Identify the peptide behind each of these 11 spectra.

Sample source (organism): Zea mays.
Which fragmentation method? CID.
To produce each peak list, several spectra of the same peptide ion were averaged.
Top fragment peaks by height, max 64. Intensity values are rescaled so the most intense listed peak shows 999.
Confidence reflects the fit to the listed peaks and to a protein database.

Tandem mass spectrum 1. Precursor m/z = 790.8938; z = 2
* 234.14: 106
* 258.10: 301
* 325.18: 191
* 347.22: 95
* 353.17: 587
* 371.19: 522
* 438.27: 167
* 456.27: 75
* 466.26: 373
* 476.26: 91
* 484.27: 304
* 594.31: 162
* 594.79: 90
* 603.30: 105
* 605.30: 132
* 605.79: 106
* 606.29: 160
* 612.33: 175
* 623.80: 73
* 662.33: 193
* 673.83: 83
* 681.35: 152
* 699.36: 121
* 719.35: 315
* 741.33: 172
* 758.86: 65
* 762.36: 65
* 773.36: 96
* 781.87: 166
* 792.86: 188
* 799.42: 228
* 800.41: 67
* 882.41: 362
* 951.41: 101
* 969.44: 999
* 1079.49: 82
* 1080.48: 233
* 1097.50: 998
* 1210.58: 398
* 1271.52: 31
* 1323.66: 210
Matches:
- EQLLQSYNEEISK (99%)
Fragment assignments: y2 = 234.14, b2 = 258.10, y3 = 347.22, b3-18 = 353.17, b3 = 371.19, a4 = 456.27, b4-18 = 466.26, y4 = 476.26, b4 = 484.27, b5-18 = 594.31, y5 = 605.30, y10^2 = 605.79, b5 = 612.33, y11^2 = 662.33, b6-18 = 681.35, b6 = 699.36, y6 = 719.35, parent-18^2 = 781.87, y7 = 882.41, y8 = 969.44, y9-18 = 1079.49, y9-17 = 1080.48, y9 = 1097.50, y10 = 1210.58, y11 = 1323.66

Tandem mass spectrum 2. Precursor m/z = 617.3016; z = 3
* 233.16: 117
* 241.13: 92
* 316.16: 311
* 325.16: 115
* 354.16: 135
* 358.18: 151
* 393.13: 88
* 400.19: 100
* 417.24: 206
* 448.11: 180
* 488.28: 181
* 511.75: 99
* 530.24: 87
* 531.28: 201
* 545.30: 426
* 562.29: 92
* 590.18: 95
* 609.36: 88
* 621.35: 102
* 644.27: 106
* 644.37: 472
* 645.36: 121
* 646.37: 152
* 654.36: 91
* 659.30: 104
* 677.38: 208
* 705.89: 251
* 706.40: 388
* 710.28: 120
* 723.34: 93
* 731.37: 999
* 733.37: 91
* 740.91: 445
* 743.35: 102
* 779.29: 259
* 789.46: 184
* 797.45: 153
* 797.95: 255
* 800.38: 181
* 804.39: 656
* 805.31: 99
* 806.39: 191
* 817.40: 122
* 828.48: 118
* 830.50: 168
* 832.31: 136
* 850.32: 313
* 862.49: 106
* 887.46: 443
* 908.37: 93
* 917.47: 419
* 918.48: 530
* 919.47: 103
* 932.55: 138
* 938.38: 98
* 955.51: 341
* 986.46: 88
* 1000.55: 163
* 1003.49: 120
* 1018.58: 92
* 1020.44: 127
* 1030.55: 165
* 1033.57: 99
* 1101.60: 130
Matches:
- FLGDC(cam)DAALGVWGAGGVGK (90%)
Fragment assignments: a2 = 233.16, GVWG internal = 400.19, y5 = 417.24, GDC(cam)D internal = 448.11, y6 = 488.28, y7 = 545.30, y8 = 731.37, b7 = 779.29, b8-18 = 832.31, b8 = 850.32, y10 = 887.46, y11 = 1000.55, b10 = 1020.44

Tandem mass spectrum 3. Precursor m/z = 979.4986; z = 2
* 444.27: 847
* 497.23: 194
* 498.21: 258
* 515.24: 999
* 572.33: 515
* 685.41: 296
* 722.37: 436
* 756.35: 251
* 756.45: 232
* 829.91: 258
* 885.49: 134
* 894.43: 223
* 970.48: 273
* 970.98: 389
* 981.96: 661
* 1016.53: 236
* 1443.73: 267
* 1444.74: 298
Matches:
- GIEQSPGSSVMEAIQPSLK (99%)
Fragment assignments: y4 = 444.27, b5-18 = 497.23, b5-17 = 498.21, b5 = 515.24, y5 = 572.33, y6 = 685.41, y14^2 = 722.37, b8 = 756.35, y7 = 756.45, y16^2 = 829.91, y8 = 885.49, y17^2 = 894.43, parent-18^2 = 970.48, parent-18^2 M+1 = 970.98, y9 = 1016.53, y14 = 1443.73, y14 M+1 = 1444.74

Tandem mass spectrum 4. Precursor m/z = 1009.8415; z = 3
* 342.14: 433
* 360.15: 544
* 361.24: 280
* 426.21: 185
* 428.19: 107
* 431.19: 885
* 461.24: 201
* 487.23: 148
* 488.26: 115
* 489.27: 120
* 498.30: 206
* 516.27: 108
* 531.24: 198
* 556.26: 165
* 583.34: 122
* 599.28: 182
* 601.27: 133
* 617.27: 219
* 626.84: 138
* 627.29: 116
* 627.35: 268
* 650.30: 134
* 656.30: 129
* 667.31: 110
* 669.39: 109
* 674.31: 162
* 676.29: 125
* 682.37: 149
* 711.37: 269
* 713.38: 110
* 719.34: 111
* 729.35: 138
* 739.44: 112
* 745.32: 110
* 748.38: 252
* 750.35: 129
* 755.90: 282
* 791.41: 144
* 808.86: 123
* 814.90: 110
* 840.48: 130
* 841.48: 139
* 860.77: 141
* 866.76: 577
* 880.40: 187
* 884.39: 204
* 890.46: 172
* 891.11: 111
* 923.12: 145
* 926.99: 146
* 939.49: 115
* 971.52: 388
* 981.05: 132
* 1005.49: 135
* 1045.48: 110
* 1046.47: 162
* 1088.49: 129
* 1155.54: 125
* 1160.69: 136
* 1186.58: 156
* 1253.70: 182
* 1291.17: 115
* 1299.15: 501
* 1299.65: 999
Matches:
- EMVAPAGPMYQAGTLSGNPLAMTAGIHTLK (90%)
Fragment assignments: b3-18 = 342.14, b3 = 360.15, y3 = 361.24, b4 = 431.19, y4 = 498.30, b6 = 599.28, PAGPMY internal = 617.27, y12^2 = 626.84, b7 = 656.30, y7 = 739.44, y15^2 = 755.90, y8 = 840.48, y8 M+1 = 841.48, b9 = 884.39, y28^3 = 923.12, y19^2 = 926.99, y9 = 971.52, y23^2 = 1186.58, y26^2 = 1299.15, y26^2 M+1 = 1299.65

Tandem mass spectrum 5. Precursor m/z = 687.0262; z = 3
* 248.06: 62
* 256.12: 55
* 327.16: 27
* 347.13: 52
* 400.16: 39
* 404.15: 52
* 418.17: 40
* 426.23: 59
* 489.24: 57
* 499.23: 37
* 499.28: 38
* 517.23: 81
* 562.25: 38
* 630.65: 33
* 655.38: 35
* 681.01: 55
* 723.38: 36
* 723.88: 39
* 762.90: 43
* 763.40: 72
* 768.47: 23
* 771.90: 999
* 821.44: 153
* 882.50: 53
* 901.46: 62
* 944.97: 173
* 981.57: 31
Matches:
- GISC(cam)VPATYEVNLRPTPGK (99%)
Fragment assignments: SC(cam) internal = 248.06, TPG internal = 256.12, SC(cam)V internal = 347.13, b4-18 = 400.16, b4 = 418.17, a5 = 489.24, b5-18 = 499.23, y5 = 499.28, b5 = 517.23, PATYE internal = 562.25, y6 = 655.38, parent-18^3 = 681.01, y13^2 = 723.38, y13^2 M+1 = 723.88, y14-18^2 = 762.90, y14-17^2 = 763.40, y7 = 768.47, y14^2 = 771.90, y15^2 = 821.44, y8 = 882.50, y16^2 = 901.46, y17^2 = 944.97, y9 = 981.57

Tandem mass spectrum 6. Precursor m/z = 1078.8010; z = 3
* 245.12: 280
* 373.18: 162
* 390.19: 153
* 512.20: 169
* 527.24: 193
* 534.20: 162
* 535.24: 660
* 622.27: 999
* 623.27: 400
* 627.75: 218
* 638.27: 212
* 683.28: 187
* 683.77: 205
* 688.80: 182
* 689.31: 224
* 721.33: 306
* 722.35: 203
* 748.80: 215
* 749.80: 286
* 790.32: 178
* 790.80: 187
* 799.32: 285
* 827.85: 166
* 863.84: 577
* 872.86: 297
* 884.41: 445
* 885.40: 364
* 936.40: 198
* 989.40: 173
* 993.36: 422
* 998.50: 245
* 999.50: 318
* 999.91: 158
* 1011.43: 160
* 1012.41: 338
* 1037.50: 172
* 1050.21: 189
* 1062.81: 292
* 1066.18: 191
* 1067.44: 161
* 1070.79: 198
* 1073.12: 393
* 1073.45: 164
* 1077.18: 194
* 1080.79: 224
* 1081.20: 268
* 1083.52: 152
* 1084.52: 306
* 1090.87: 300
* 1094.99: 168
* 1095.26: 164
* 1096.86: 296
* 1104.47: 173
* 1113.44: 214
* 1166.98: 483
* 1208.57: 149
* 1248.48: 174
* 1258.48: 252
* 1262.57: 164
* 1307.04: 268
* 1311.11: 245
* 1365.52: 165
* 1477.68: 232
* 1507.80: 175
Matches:
- FAGEETDQDPFQMTFNYESIYVSDWSK (90%)
Fragment assignments: PFQ internal = 373.18, b5 = 534.20, y4 = 535.24, y5 = 622.27, y5 M+1 = 623.27, y11^2 = 688.80, y11^2 M+1 = 689.31, y6 = 721.33, y6 M+1 = 722.35, y7 = 884.41, b9 = 993.36, y9 = 1084.52, b12 = 1365.52

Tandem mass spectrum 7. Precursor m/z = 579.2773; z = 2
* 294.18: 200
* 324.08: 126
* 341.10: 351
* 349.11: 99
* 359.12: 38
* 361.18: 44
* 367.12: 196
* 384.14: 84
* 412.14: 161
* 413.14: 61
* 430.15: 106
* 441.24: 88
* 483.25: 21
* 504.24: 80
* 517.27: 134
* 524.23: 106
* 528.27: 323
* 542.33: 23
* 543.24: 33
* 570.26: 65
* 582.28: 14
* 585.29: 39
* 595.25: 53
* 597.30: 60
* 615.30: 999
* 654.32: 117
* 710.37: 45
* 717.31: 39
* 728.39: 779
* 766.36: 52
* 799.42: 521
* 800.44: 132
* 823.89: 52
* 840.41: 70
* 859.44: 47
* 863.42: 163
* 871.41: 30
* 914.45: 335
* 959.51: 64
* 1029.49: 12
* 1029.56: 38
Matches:
- ENDALSSFFK (99%)
Fragment assignments: y2 = 294.18, b3-18 = 341.10, b4-18 = 412.14, b4 = 430.15, y3 = 441.24, y4 = 528.27, parent-18^2 = 570.26, y5-18 = 597.30, y5 = 615.30, y6-18 = 710.37, y6 = 728.39, y7 = 799.42, y7 M+1 = 800.44, y8 = 914.45

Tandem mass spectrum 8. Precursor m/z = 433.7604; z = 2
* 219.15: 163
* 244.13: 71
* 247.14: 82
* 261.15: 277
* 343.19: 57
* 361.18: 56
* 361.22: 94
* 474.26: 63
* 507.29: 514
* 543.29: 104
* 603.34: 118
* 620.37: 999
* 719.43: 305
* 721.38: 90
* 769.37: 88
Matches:
- FVLFVNK (99%)
Fragment assignments: a2 = 219.15, y2-17 = 244.13, b2 = 247.14, y2 = 261.15, y3-17 = 343.19, FVN internal = 361.18, LFVN internal = 474.26, b4 = 507.29, y5-17 = 603.34, y5 = 620.37, y6 = 719.43

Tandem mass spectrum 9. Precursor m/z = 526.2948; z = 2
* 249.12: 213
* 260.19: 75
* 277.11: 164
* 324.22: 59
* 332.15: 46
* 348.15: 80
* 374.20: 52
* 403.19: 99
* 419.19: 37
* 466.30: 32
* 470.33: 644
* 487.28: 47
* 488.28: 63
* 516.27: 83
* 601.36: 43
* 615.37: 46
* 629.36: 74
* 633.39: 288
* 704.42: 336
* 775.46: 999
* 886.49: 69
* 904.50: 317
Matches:
- FEAAYPIIK (99%)
Fragment assignments: a2 = 249.12, y2 = 260.19, b2 = 277.11, PII internal = 324.22, AYP internal = 332.15, b3 = 348.15, YPI internal = 374.20, AAYP internal = 403.19, b4 = 419.19, y4 = 470.33, YPII internal = 487.28, y5 = 633.39, y6 = 704.42, y7 = 775.46, y8-18 = 886.49, y8 = 904.50

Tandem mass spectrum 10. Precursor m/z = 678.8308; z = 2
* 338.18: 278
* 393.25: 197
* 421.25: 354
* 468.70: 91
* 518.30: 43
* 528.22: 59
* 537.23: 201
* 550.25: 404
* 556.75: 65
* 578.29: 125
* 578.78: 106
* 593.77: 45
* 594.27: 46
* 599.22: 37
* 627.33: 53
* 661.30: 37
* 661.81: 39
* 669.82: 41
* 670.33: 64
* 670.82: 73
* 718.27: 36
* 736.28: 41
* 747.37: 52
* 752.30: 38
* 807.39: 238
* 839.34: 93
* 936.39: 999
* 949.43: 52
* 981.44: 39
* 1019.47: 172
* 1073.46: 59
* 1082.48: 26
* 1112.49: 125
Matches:
- GLLHPSSDPDYR (99%)
Fragment assignments: y2 = 338.18, a4 = 393.25, b4 = 421.25, y8^2 = 468.70, b5 = 518.30, y9-18^2 = 528.22, y9^2 = 537.23, y4 = 550.25, y10^2 = 593.77, y10^2 M+1 = 594.27, PSSDPD internal = 599.22, parent-18^2 = 669.82, parent-18^2 M+1 = 670.33, parent-18^2 M+2 = 670.82, y6 = 752.30, b8 = 807.39, y7 = 839.34, y8 = 936.39, b10 = 1019.47, y9 = 1073.46

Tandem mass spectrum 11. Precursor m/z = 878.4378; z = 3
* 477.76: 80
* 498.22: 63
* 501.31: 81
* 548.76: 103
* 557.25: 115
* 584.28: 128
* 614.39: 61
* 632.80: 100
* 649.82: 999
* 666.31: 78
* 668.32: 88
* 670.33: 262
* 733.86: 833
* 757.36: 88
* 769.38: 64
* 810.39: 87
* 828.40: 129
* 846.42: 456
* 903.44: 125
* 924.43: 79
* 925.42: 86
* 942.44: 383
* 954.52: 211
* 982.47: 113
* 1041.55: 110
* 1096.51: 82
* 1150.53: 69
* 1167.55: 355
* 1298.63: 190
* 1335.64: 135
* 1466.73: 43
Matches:
- GALGEEISANPGAPAPC(cam)SPDQLAAIAR (90%)
Fragment assignments: y9^2 = 477.76, y5 = 501.31, b6 = 557.25, y6 = 614.39, y12^2 = 649.82, b7 = 670.33, y14^2 = 733.86, b8 = 757.36, y15^2 = 769.38, b9-18 = 810.39, b9 = 828.40, y17^2 = 846.42, y18^2 = 903.44, b10-18 = 924.43, b10-17 = 925.42, b10 = 942.44, y9 = 954.52, y20^2 = 982.47, y10 = 1041.55, b12 = 1096.51, b13 = 1167.55, y12 = 1298.63, b15 = 1335.64, y14 = 1466.73